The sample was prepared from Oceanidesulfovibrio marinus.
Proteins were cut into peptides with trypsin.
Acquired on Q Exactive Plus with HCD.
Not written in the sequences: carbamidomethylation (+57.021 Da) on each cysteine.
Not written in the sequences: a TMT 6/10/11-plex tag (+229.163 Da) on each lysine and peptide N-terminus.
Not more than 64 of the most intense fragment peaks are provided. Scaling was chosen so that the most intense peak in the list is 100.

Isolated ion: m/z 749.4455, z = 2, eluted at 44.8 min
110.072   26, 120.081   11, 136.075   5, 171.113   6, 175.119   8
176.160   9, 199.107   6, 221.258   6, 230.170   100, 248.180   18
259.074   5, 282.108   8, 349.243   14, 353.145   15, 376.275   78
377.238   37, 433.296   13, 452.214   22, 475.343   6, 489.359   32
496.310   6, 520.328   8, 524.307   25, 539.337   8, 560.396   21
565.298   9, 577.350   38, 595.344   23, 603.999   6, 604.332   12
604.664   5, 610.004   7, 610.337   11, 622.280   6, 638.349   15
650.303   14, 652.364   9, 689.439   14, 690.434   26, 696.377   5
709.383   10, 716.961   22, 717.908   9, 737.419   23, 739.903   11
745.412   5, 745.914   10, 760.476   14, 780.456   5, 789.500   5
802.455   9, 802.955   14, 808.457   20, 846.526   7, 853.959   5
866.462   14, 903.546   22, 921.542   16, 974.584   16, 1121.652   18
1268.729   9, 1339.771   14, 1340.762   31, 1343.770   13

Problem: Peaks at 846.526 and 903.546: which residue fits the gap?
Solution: The peaks are 57.020 apart, matching glycine (G) with residue mass 57.021.

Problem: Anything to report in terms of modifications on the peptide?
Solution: Nope.

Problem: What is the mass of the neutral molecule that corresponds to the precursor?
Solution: The neutral mass is 1496.876 Da, from (m/z − 1.00728) × 2.

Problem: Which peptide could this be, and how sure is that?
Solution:
- FFAGGVIGSGK, very strong

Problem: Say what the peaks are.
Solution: 230.170 intact tag, 376.275 y1, 577.350 y4, 377.238 b1, 690.434 y5, 524.307 b2, 595.344 b3, 903.546 y8, 808.457 b6, 1121.652 y10, 974.584 y9, 921.542 b7, 349.243 a1, 433.296 y2, 120.081 immonium F, 709.383 b5, 652.364 b4, 520.328 y3, 846.526 y7, 496.310 a2, 780.456 a6, 789.500 y6

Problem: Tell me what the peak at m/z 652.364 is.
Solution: The ion b4 gives the peak at m/z 652.364; it corresponds to the first 4 residues (FFAG), charge 1+.

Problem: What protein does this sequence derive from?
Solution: TIGR01777 family protein (E8L03_17015, A0ABX6NIP3), residues 197 to 207; it is shared, with other genes numbering 1.

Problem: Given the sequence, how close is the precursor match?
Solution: Against the calculated m/z of 749.4451, the error is +0.5 ppm.

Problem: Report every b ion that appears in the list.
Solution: b1, b2, b3, b4, b5, b6 and b7.